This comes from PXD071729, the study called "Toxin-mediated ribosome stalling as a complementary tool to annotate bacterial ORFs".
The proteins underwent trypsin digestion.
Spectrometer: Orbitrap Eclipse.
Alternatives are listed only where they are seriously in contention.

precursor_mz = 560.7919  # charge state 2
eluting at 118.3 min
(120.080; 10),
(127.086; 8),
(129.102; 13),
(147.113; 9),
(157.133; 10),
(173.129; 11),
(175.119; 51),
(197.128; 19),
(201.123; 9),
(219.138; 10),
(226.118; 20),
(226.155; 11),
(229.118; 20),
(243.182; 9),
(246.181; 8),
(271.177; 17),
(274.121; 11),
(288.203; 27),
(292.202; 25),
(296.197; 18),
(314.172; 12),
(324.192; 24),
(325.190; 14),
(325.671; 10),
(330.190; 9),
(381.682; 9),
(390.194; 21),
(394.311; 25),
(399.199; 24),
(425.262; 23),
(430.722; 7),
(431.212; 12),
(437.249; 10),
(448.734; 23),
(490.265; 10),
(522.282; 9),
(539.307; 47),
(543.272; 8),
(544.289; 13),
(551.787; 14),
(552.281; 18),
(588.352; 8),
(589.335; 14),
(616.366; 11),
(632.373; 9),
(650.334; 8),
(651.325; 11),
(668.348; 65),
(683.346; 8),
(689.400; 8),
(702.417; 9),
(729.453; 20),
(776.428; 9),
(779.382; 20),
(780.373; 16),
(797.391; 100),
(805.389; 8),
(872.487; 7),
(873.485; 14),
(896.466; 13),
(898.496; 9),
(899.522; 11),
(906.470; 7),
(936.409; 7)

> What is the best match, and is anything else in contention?
(-17.03)-QLVEENHLR
Confidence: 99%

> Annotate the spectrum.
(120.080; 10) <?>,
(127.086; 8) <?>,
(129.102; 13) <?>,
(147.113; 9) <?>,
(157.133; 10) <?>,
(173.129; 11) <?>,
(175.119; 51) <y1>,
(197.128; 19) <a2>,
(201.123; 9) <int VE-28>,
(219.138; 10) <?>,
(226.118; 20) <?>,
(226.155; 11) <?>,
(229.118; 20) <int VE>,
(243.182; 9) <?>,
(246.181; 8) <?>,
(271.177; 17) <y2-17>,
(274.121; 11) <?>,
(288.203; 27) <y2>,
(292.202; 25) <?>,
(296.197; 18) <a3>,
(314.172; 12) <?>,
(324.192; 24) <b3>,
(325.190; 14) <?>,
(325.671; 10) <y5-18^2>,
(330.190; 9) <?>,
(381.682; 9) <?>,
(390.194; 21) <y6-18^2>,
(394.311; 25) <?>,
(399.199; 24) <y6^2>,
(425.262; 23) <y3>,
(430.722; 7) <?>,
(431.212; 12) <?>,
(437.249; 10) <?>,
(448.734; 23) <y7^2>,
(490.265; 10) <?>,
(522.282; 9) <y4-17>,
(539.307; 47) <y4>,
(543.272; 8) <?>,
(544.289; 13) <?>,
(551.787; 14) <prec-18^2>,
(552.281; 18) <prec-17^2>,
(588.352; 8) <?>,
(589.335; 14) <?>,
(616.366; 11) <?>,
(632.373; 9) <?>,
(650.334; 8) <y5-18>,
(651.325; 11) <y5-17>,
(668.348; 65) <y5>,
(683.346; 8) <?>,
(689.400; 8) <?>,
(702.417; 9) <?>,
(729.453; 20) <?>,
(776.428; 9) <?>,
(779.382; 20) <y6-18>,
(780.373; 16) <?>,
(797.391; 100) <y6>,
(805.389; 8) <?>,
(872.487; 7) <?>,
(873.485; 14) <?>,
(896.466; 13) <y7>,
(898.496; 9) <?>,
(899.522; 11) <?>,
(906.470; 7) <?>,
(936.409; 7) <?>